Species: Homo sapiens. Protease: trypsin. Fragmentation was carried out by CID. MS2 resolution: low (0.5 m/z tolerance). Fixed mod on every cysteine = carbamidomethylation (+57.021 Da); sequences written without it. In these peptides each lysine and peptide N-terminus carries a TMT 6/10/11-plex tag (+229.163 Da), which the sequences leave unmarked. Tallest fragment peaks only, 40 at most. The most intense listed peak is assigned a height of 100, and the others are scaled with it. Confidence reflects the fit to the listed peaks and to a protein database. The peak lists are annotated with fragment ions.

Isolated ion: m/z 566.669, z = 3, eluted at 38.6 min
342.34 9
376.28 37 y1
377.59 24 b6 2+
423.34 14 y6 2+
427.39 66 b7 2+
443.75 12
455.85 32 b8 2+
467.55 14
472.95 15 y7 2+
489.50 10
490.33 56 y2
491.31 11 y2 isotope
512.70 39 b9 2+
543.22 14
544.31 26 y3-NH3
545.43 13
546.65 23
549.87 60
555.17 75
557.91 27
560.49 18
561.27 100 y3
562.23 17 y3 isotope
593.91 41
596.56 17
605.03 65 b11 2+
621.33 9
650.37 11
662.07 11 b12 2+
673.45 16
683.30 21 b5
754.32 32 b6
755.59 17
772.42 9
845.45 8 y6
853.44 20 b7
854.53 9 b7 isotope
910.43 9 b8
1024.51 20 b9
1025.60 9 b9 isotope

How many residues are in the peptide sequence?
It has 13 residues.

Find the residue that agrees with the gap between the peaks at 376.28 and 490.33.
Subtraction gives 114.05, which matches the residue mass of asparagine (N) (114.04).

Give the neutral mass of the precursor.
M = (m/z − 1.00728) × 3 = 1696.985 Da.

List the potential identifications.
GPGLEAVGNIANK (0.99)

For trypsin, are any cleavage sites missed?
There are none.

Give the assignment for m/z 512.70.
At m/z 512.70: b9 2+, corresponding to the first 9 residues (GPGLEAVGN), charge 2+.

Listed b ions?
b5, b6, b7, b8, b9, b11 and b12.

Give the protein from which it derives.
Filamin-B (FLNB, O75369), residues 361 to 373.